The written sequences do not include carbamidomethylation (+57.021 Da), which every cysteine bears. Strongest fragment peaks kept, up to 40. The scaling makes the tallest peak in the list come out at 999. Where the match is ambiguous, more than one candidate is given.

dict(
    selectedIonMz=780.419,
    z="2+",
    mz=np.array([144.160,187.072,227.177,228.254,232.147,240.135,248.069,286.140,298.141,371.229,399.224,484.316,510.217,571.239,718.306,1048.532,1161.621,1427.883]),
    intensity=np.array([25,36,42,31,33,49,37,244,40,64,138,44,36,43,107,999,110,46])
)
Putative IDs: {"EGVLLPAESGEFIAK": 0.90}
PTMs: none | Calculated mass: 1558.8243 Da | Bond coverage: 4 of 14 | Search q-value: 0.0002 | Protein's organism: Trichoplusia ni | Measured neutral mass: 1558.823 Da
What each peak is: 1048.532: y10, 1161.621: y11, 187.072: b2, 286.140: b3, 399.224: b4, 371.229: a4, 227.177: int. LL, 298.141: int. PAE, 571.239: int. PAESGE

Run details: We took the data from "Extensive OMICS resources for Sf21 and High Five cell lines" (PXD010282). The study's record names Spodoptera frugiperda and Trichoplusia ni. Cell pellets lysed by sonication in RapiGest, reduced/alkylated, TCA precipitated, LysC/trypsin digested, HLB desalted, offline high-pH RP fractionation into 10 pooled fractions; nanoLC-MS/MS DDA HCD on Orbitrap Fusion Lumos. Proteins were cut into peptides with trypsin. Fragments with a clear isotope pattern were recalculated as singly charged ions.